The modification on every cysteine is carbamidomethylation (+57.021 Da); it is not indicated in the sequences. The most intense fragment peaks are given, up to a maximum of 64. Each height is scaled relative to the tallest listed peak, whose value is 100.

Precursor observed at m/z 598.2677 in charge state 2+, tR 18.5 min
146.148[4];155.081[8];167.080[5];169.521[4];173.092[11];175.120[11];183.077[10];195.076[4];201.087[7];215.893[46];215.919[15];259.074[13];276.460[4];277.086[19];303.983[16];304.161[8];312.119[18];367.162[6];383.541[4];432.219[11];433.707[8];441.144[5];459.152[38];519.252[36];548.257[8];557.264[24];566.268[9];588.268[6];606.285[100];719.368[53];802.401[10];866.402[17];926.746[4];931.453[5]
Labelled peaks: 175.12 = y1, 304.16 = y2, 432.22 = y3, 519.25 = y4, 606.29 = y5, 719.37 = y6, 866.40 = y7, 433.71 = y7++, 201.09 = b2, 588.27 = y5-H2O, 802.40 = y7-CH4SO, 931.45 = y8-CH4SO, 183.08 = b2-H2O, 312.12 = b3-H2O, 459.15 = b4-H2O, 173.09 = a2, 566.27 = p-CH4SO++, 259.07 = internal-EM[Oxidation]-H2O, 277.09 = internal-EM[Oxidation]
ID: EAEM[Oxidation]LSSQER
Conf.: high
PTMs: oxidation on M4
Precursor mass error: +1.8 ppm
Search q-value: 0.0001
Organism: Bos taurus
Observed mass: 1194.521 Da
Order not shown by the fragments: E1-A2

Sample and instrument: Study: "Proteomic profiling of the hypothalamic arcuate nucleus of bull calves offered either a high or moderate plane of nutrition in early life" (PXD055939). The analysed material came from Bos taurus. Sample conditions: material: hypothalamic arcuate nucleus. Peptides were generated by digestion with trypsin. The fragmentation method was HCD, and the measurements were made on Q Exactive HF.